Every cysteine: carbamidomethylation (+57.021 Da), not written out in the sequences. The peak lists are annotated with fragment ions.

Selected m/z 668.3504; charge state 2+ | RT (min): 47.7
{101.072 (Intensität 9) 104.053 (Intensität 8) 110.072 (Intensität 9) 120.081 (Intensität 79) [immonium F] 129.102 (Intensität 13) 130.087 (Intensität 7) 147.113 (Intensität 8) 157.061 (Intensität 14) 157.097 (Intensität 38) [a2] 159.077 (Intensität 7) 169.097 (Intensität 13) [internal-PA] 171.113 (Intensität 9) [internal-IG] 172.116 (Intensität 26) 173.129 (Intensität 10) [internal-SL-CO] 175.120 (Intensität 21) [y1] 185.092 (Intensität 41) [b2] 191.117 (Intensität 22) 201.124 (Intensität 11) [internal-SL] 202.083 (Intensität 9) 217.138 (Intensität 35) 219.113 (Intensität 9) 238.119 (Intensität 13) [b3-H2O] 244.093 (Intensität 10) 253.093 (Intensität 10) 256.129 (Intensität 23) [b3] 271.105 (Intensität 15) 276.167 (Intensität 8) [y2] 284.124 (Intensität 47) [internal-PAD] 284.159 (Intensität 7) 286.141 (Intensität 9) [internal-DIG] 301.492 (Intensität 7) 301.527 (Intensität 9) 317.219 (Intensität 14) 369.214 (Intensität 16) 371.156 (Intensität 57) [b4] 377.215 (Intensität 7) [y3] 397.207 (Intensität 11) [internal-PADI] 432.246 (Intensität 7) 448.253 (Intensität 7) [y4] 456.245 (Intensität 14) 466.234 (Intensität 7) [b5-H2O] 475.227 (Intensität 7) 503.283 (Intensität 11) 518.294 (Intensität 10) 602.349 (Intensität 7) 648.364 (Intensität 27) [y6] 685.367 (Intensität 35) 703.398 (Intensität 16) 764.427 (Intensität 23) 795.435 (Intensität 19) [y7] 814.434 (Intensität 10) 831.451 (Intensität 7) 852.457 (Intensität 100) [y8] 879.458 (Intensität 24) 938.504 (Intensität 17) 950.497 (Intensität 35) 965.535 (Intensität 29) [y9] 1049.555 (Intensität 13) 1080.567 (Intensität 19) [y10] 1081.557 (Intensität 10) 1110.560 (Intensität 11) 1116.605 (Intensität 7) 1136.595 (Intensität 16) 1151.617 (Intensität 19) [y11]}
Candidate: SPADIGFSLATTR, confident
Modified residues: none
Precursor error: +2.4 ppm
Matched intensity: 53%
Backbone bonds with an ion: 10 of 12

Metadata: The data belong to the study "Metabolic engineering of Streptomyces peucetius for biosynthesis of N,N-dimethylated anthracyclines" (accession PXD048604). This sample is of Streptomyces peucetius subsp. caesius origin. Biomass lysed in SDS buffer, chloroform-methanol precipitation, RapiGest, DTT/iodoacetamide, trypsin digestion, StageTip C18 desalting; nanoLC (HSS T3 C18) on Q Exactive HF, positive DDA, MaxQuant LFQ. Enzyme used for proteolysis: trypsin. Instrument: Q Exactive HF; fragmentation: HCD.